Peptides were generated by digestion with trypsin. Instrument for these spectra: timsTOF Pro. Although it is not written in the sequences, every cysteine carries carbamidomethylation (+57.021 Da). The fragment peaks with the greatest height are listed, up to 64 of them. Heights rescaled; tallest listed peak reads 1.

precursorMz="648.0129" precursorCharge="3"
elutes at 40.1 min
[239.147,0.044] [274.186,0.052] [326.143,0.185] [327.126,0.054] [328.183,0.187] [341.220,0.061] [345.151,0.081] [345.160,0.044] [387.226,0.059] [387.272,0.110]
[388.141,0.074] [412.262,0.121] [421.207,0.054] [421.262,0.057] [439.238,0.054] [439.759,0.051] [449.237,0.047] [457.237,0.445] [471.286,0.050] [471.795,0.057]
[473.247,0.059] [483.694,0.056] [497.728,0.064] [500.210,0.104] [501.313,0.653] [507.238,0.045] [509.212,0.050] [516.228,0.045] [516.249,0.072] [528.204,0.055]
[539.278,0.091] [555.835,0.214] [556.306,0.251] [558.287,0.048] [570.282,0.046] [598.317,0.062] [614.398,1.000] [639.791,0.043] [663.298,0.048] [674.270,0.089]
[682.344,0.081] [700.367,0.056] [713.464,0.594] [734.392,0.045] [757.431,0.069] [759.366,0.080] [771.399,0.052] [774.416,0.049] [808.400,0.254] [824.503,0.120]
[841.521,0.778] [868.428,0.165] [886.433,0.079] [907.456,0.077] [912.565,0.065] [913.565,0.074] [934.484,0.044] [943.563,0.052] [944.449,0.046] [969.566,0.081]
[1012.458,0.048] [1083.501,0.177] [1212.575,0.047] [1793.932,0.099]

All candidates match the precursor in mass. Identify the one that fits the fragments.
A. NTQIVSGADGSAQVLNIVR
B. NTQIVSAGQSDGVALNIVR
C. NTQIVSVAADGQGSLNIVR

Option A.

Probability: 99%
Identified fragments: 274.186 is y(2) | 387.272 is y(3) | 501.313 is y(4) | 614.398 is y(5) | 713.464 is y(6) | 841.521 is y(7) | 421.262 is y(7)^2 | 912.565 is y(8) | 457.237 is b(4) | 556.306 is b(5) | 700.367 is b(7) | 771.399 is b(8) | 886.433 is b(9) | 824.503 is y(7)-NH3 | 734.392 is y(15)-H2O^2 | 326.143 is b(3)-H2O | 327.126 is b(3)-NH3 | 439.238 is b(4)-H2O | 539.278 is b(5)-NH3 | 682.344 is b(7)-H2O | 868.428 is b(9)-H2O | 1012.458 is b(11)-H2O | 1083.501 is b(12)-H2O | 341.220 is int(QIV) | 913.565 is y(8) 13C